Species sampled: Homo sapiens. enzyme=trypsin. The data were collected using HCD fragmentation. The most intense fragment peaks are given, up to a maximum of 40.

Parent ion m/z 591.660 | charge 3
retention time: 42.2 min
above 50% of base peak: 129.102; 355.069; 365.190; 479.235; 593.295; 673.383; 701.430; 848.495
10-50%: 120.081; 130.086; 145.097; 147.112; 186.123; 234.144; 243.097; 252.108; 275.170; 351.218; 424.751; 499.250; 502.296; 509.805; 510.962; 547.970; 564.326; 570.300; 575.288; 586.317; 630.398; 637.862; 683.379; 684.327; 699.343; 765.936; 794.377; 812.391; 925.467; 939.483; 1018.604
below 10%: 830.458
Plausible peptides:
#1 [+42.0106]-AEGKAGGAAGLFAKQVQK, high, 99%
Chemical formula: C78H129N23O24
From protein: Bridging integrator 2 (BIN2, Q9UBW5)
Protein's organism: Homo sapiens
Fragment assignments: 147.112 y1 | 275.170 y2 | 502.296 y4 | 630.398 y5 | 701.430 y6 | 351.218 y6 2+ | 848.495 y7 | 424.751 y7 2+ | 1018.604 y9 | 509.805 y9 2+ | 637.862 y13 2+ | 673.383 y14 2+ | 765.936 y16 2+ | 510.962 y16 3+ | 830.458 y17 2+ | 243.097 b2 | 499.250 b5 | 684.327 b8 | 812.391 b10 | 925.467 b11 | 129.102 y1-H2O | 130.086 y1-NH3 | 794.377 b10-H2O | 186.123 internal GK | 120.081 immonium F